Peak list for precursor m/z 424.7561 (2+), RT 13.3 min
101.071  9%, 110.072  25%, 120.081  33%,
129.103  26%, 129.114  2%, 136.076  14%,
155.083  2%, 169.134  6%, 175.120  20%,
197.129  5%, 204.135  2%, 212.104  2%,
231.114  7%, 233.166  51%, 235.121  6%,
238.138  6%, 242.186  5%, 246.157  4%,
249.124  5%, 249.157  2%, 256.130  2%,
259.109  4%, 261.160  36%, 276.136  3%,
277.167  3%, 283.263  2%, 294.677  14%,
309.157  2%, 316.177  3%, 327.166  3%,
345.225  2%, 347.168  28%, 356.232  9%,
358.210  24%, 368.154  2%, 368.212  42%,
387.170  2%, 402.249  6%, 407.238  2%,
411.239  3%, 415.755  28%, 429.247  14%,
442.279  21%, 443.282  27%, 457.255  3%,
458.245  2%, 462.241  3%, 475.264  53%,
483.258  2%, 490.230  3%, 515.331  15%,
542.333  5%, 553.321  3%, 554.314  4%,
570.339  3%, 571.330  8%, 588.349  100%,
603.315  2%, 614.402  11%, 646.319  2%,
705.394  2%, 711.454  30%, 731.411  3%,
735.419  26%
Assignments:
120.081 → immonium F
129.114 → immonium R
175.120 → y1
233.166 → a2
238.138 → y4(2+)
242.186 → internal LK
261.160 → b2
294.677 → y5(2+)
347.168 → y3
356.232 → b3-H2O
368.212 → y6(2+)
457.255 → y4-H2O
475.264 → y4
542.333 → b5-NH3
570.339 → y5-H2O
588.349 → y5
735.419 → y6
Ranking:
#1 LFLKGDR | 0.95
Mods: none | Matched intensity: 55% | Cleavages seen: 5 of 6 | Organism: Nitratidesulfovibrio vulgaris | Neutral mass: 847.498 Da | Residues whose order the peaks leave open: G5-D6
Apparently also in the isolation window: HPVIGIGR, 2+, precursor 424.76. Ions: b2 235.121, y3 345.225, y4 402.249, y5 515.331, y6 614.402, y7 711.454

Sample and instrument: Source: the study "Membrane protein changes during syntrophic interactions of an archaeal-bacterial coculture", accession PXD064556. Species listed for the study: Nitratidesulfovibrio vulgaris str. Hildenborough and Methanococcus maripaludis S2. The proteins had been digested by trypsin. Spectra were acquired by HCD fragmentation; the instrument was Orbitrap Exploris 480.